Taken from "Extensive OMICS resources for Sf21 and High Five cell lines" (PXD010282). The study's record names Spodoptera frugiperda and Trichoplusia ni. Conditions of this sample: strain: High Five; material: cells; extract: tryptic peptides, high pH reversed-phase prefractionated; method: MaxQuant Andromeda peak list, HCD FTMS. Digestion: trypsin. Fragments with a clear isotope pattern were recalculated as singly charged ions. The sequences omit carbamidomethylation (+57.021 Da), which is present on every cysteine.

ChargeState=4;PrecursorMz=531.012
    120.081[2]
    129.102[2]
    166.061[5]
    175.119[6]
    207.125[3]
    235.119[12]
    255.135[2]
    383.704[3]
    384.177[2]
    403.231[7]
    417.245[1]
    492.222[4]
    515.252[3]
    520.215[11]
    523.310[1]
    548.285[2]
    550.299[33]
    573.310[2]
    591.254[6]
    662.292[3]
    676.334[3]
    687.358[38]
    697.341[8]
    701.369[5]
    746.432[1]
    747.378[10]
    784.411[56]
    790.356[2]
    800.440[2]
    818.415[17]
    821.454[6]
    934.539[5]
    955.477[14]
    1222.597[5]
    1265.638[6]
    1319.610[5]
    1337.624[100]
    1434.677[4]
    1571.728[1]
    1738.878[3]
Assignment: [Gln->pyro-Glu]-QAAEHAAQYLRDPHFLDR, 95%
Elemental formula: C94H137N29O28 | Calculated monoisotopic mass: 2120.0188 Da | Backbone bonds with an ion: 11 of 17 | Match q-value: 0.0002 | Neutral mass: 2120.019 Da
Fragment annotation: imm. F (120.081); y1 (175.119); internal PH-CO (207.125); internal PH (235.119); y6-H2O 2+ (383.704); y3 (403.231); a5 (492.222); b5 (520.215); internal YLRD (548.285); y4 (550.299); b6 (591.254); b7 (662.292); y5 (687.358); y6 (784.411); b8 (790.356); b11 (1222.597); b12-H2O (1319.610); b12 (1337.624); b13 (1434.677); b14 (1571.728); y14 (1738.878)